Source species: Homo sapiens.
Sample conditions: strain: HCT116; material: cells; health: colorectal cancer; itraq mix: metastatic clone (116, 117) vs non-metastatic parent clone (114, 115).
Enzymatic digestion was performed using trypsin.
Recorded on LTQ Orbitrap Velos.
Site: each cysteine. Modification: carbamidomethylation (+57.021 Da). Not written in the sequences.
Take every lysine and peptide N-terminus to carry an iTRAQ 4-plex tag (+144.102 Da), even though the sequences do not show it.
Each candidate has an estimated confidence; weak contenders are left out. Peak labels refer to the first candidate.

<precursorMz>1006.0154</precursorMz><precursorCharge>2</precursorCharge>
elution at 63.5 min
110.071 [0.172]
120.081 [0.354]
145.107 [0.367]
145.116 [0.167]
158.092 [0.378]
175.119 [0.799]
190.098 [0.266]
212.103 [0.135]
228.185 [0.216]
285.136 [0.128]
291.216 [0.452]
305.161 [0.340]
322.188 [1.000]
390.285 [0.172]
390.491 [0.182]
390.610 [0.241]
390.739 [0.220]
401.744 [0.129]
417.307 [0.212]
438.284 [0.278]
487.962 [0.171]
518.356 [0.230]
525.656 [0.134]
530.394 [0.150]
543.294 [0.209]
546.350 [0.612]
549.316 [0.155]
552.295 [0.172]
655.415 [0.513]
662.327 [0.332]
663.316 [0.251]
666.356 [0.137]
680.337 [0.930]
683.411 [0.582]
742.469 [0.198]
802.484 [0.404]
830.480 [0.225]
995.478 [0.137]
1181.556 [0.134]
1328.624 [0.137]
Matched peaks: y1 (175.119), y2 (322.188), y5 (680.337), y8 (995.478), y9 (1181.556), y10 (1328.624), b1 (417.307), b2 (546.350), b3 (683.411), b4 (830.480), b6(2+) (552.295), b8(2+) (666.356), y1-NH3 (158.092), y2-NH3 (305.161), y5-H2O (662.327), y5-NH3 (663.316), b6-H2O(2+) (543.294), a2 (518.356), a3 (655.415), a4 (802.484), int HF (285.136), H immonium (110.071), F immonium (120.081)
Best candidate: KEHFWSIDQTEFR [99%]
PTMs: only the fixed ones
Elemental formula: C87[13C]6H135N23[15N]2O25
Mass error: -2.0 ppm
Protein: Myoferlin (MYOF, Q9NZM1)
Protein positions: 1866-1878